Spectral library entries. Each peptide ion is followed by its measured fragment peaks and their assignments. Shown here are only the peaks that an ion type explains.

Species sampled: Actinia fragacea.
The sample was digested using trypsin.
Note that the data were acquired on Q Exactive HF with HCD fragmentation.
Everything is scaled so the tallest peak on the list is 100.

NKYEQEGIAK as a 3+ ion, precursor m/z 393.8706
  m/z 218.149; int 100; assignment y2
  m/z 129.102; int 73; assignment y1-H2O
  m/z 388.253; int 66; assignment y4
  m/z 147.112; int 47; assignment y1
  m/z 102.055; int 39; assignment immonium E
  m/z 136.075; int 35; assignment immonium Y
  m/z 130.086; int 25; assignment y1-NH3
  m/z 517.294; int 20; assignment y5
  m/z 143.117; int 17; assignment internal-GI-CO
  m/z 200.138; int 16; assignment y2-H2O
  m/z 101.071; int 15; assignment immonium Q
  m/z 499.285; int 14; assignment y5-H2O
  m/z 331.232; int 13; assignment y3
  m/z 226.117; int 13; assignment b2-NH3
  m/z 243.144; int 12; assignment b2
  m/z 171.112; int 12; assignment internal-GI
  m/z 535.247; int 12; assignment b4
  m/z 406.206; int 12; assignment b3
  m/z 628.325; int 11; assignment y6-NH3
  m/z 265.116; int 9; assignment internal-YE-CO
  m/z 517.237; int 7; assignment b4-H2O
  m/z 293.112; int 7; assignment internal-YE
Confidence in the match: 0.99

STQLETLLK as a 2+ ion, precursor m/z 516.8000
  m/z 147.112; int 100; assignment y1
  m/z 716.451; int 97; assignment y6
  m/z 161.091; int 93; assignment a2
  m/z 101.071; int 90; assignment immonium Q
  m/z 129.102; int 83; assignment y1-H2O
  m/z 171.076; int 64; assignment b2-H2O
  m/z 189.086; int 64; assignment b2
  m/z 603.369; int 63; assignment y5
  m/z 260.196; int 59; assignment y2
  m/z 844.509; int 54; assignment y7
  m/z 827.485; int 52; assignment y7-NH3
  m/z 130.086; int 52; assignment y1-NH3
  m/z 413.753; int 51; assignment y7-H2O++
  m/z 474.326; int 47; assignment y4
  m/z 344.180; int 38; assignment internal-LET
  m/z 197.128; int 34; assignment internal-TL-H2O
  m/z 299.133; int 31; assignment b3-H2O
  m/z 215.138; int 28; assignment internal-TL
  m/z 326.170; int 26; assignment internal-LET-H2O
  m/z 373.279; int 25; assignment y3
  m/z 187.143; int 21; assignment internal-TL-CO
  m/z 826.499; int 21; assignment y7-H2O
  m/z 242.149; int 18; assignment internal-QL
  m/z 102.055; int 18; assignment immonium E
  m/z 230.112; int 18; assignment internal-TQ
  m/z 457.264; int 15; assignment internal-LETL
Confidence in the match: 0.99

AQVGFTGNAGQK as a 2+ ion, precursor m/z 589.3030
  m/z 200.103; int 100; assignment b2
  m/z 879.431; int 54; assignment y9
  m/z 978.499; int 39; assignment y10
  m/z 183.077; int 34; assignment b2-NH3
  m/z 675.341; int 26; assignment y7
  m/z 574.294; int 19; assignment y6
  m/z 129.103; int 17; assignment y1-H2O
  m/z 147.113; int 14; assignment y1
  m/z 822.410; int 14; assignment y8
  m/z 332.193; int 12; assignment y3
  m/z 120.081; int 12; assignment immonium F
  m/z 403.230; int 10; assignment y4
  m/z 299.172; int 8; assignment b3
  m/z 130.086; int 7; assignment y1-NH3
  m/z 172.108; int 6; assignment a2
  m/z 517.273; int 5; assignment y5
  m/z 157.097; int 5; assignment internal-VG
  m/z 101.071; int 4; assignment immonium Q
  m/z 1089.530; int 4; assignment y11-NH3
  m/z 544.778; int 4; assignment y11-H2O++
  m/z 862.409; int 4; assignment y9-NH3
  m/z 961.481; int 3; assignment y10-NH3
  m/z 861.418; int 3; assignment y9-H2O
  m/z 258.145; int 3; assignment y2-NH3
Confidence in the match: 0.99

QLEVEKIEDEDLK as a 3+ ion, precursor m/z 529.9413
  m/z 129.102; int 100; assignment y1-H2O
  m/z 260.195; int 66; assignment y2
  m/z 147.112; int 57; assignment y1
  m/z 102.055; int 42; assignment immonium E
  m/z 748.329; int 36; assignment y6
  m/z 861.414; int 31; assignment y7
  m/z 130.086; int 29; assignment y1-NH3
  m/z 214.154; int 22; assignment a2
  m/z 225.122; int 18; assignment b2-NH3
  m/z 619.289; int 17; assignment y5
  m/z 581.288; int 17; assignment b5-H2O
  m/z 730.317; int 15; assignment y6-H2O
  m/z 655.804; int 15; assignment b11-H2O++
  m/z 224.138; int 15; assignment b2-H2O
  m/z 504.260; int 13; assignment y4
  m/z 354.163; int 13; assignment b3-NH3
Confidence in the match: 0.99